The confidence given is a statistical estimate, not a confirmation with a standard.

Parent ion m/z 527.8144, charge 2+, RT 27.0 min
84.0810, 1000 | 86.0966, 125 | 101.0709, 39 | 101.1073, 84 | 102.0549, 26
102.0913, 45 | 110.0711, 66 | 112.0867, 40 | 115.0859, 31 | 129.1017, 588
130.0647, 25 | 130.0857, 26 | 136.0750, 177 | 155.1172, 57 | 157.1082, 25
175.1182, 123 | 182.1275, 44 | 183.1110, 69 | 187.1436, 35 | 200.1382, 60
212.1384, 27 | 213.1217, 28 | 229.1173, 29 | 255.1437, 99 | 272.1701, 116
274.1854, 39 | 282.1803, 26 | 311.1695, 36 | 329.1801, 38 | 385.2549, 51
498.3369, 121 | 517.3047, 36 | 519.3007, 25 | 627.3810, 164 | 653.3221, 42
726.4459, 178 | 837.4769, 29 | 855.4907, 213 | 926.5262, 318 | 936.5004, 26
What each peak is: 175.1182 is y1 +R, 272.1701 is y2 +P, 385.2549 is y3 +L, 498.3369 is y4 +I, 627.3810 is y5 +E, 726.4459 is y6 +V, 855.4907 is y7 +E, 926.5262 is y8 +A, 200.1382 is b2 +KA, 329.1801 is b3 +E, 157.1082 is y1-H2O, 255.1437 is y2-NH3, 837.4769 is y7-H2O, 182.1275 is b2-H2O, 183.1110 is b2-NH3, 311.1695 is b3-H2O, 101.1073 is a1, 519.3007 is parent-NH3 2+, 229.1173 is internal EV, 84.0810 is Imm-K-NH3, 86.0966 is Imm-L/I, 102.0549 is Imm-E, 112.0867 is Imm-R-NH3
First choice: KAEVEILPR, probability 0.99
Chemical formula: C47H83N13O14 | Calculated mass: 1053.6182 Da | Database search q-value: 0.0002 | Species: Nitrospira moscoviensis | Residues the ladder does not order: none

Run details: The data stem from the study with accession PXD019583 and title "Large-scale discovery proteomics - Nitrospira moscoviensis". The sample derives from Nitrospira moscoviensis. Protease used: trypsin. Measured on Q Exactive.